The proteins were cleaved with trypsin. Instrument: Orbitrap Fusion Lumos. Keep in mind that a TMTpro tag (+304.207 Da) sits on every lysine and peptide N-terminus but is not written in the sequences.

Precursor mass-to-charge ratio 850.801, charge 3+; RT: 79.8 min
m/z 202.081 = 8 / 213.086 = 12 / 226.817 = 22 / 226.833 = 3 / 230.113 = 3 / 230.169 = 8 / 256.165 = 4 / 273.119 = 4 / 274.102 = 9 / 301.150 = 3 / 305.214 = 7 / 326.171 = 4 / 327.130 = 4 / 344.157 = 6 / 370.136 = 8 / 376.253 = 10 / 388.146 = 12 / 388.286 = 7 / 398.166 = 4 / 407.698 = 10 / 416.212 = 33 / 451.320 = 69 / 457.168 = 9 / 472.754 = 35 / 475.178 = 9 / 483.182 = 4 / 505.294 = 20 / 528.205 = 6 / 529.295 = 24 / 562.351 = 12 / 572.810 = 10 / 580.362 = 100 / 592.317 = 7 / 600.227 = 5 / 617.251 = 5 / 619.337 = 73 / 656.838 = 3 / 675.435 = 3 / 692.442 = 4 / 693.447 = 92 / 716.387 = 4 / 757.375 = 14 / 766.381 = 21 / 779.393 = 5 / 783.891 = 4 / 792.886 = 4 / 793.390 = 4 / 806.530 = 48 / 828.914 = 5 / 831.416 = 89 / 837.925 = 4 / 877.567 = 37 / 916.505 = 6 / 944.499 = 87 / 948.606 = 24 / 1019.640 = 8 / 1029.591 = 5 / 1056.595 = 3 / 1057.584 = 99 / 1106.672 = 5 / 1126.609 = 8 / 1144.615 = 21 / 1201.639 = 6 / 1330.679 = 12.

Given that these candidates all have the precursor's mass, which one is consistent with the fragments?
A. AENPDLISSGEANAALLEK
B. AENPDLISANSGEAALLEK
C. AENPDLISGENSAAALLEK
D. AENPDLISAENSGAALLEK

Answer: C, AENPDLISGENSAAALLEK. How many b and y ions does each candidate match? 14 for A, 14 for B, 18 for C and 14 for D.

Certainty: high
Explained peaks: 451.320 [y1] | 580.362 [y2] | 693.447 [y3] | 806.530 [y4] | 877.567 [y5] | 948.606 [y6] | 1019.640 [y7] | 1106.672 [y8] | 376.253 [b1] | 505.294 [b2] | 619.337 [b3] | 716.387 [b4] | 831.416 [b5] | 944.499 [b6] | 1057.584 [b7] | 1144.615 [b8] | 1201.639 [b9] | 1330.679 [b10] | 562.351 [y2-H2O] | 675.435 [y3-H2O] | 1126.609 [b8-H2O] | 916.505 [a6] | 1029.591 [a7] | 202.081 [int. NS] | 213.086 [int. PD] | 230.113 [int. SAA] | 256.165 [int. AAL] | 273.119 [int. NSA] | 274.102 [int. SGE] | 301.150 [int. SAAA] | 326.171 [int. PDL] | 327.130 [int. NPD] | 344.157 [int. NSAA] | 388.146 [int. SGEN] | 305.214 [whole tag]